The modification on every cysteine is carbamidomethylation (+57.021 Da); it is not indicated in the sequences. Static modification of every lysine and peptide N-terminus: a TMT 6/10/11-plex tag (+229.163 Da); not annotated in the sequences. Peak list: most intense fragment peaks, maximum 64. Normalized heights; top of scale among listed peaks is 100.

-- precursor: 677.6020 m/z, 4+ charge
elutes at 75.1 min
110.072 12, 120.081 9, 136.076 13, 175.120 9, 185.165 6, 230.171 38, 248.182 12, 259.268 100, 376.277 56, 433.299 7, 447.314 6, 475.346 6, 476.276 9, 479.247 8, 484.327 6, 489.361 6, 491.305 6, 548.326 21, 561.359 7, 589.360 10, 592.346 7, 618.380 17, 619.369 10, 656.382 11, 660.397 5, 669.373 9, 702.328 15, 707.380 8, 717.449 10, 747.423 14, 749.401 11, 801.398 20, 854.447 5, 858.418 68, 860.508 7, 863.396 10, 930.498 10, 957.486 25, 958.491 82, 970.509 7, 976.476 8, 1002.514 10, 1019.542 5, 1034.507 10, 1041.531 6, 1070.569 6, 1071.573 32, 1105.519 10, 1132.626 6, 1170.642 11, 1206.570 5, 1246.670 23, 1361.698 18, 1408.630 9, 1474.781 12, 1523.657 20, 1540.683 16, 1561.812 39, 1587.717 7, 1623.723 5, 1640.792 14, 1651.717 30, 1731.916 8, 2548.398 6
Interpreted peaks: 376.28 -> y1, 230.17 -> intact tag, 1651.72 -> b12, 1523.66 -> b11, 618.38 -> y4, 136.08 -> immonium Y, 110.07 -> immonium H, 1105.52 -> b7, 863.40 -> b5, 717.45 -> y5, 1408.63 -> b10, 976.48 -> b6, 1587.72 -> b12-CH4SO, 561.36 -> y3, 1041.53 -> b7-CH4SO, 1623.72 -> a12, 1206.57 -> b8
Candidate: EM(ox)GYHIETSDDQLLIVGGQK
Certainty: very likely, 90%
Modifications: oxidation on M2; Monoisotopic mass: 2706.3940 Da; Error: -5.6 ppm; Intensity explained: 26%; Protein match: UDP-N-acetylglucosamine 1-carboxyvinyltransferase 2 (murAB, P19670); Position in protein: 268-287; Precursor neutral mass: 2706.379 Da; Residues whose order the peaks leave open: E1-H5, S9-D10, G18-Q19
Apparently also in the isolation window: M(ox)VIADDSGLSIDNLGGRPGVYSAR (4+), giving 175.12 -> y1, 476.28 -> b2, 589.36 -> b3, 660.40 -> b4, 749.40 -> y7, 1019.54 -> y10, 1034.51 -> b8, 1132.63 -> y11, 1246.67 -> y12, 1361.70 -> y13, 1474.78 -> y14, 1561.81 -> y15, 1731.92 -> y17

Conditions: The sample analysed here came from Bacillus subtilis PY79. Conditions of this sample: strain: PY79; material: mature spores; extract: high pH reversed-phase peptide fraction; fraction: 3. Enzymatic digestion was performed using trypsin. Note that the instrument was Orbitrap Fusion.